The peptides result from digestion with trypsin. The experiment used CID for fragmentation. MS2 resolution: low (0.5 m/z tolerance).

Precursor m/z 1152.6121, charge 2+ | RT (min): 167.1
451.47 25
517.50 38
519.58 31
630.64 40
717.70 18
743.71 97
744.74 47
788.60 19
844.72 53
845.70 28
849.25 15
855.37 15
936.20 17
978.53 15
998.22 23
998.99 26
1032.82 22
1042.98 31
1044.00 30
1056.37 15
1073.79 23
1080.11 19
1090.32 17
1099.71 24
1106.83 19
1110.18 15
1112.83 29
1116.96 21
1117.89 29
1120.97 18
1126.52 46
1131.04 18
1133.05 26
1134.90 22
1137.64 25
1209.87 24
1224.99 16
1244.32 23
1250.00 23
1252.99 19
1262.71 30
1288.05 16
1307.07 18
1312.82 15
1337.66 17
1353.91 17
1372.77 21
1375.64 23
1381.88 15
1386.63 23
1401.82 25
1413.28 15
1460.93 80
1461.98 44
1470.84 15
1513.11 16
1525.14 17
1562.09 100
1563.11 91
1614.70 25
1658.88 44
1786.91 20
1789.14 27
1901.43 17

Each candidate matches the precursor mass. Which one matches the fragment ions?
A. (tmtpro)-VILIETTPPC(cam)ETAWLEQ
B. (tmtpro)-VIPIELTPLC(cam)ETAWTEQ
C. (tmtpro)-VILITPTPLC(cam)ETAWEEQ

Answer: C
b and y ions matched in the spectrum: 7 for A, 3 for B and 11 for C.

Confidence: 95%
Marked peaks:
  517.50 b2
  630.64 b3
  743.71 b4
  744.74 b4+i
  844.72 b5
  845.70 b5+i
  1042.98 b7
  1224.99 a9
  1252.99 b9
  1262.71 y10
  1460.93 y12
  1461.98 y12+i
  1562.09 y13
  1563.11 y13+i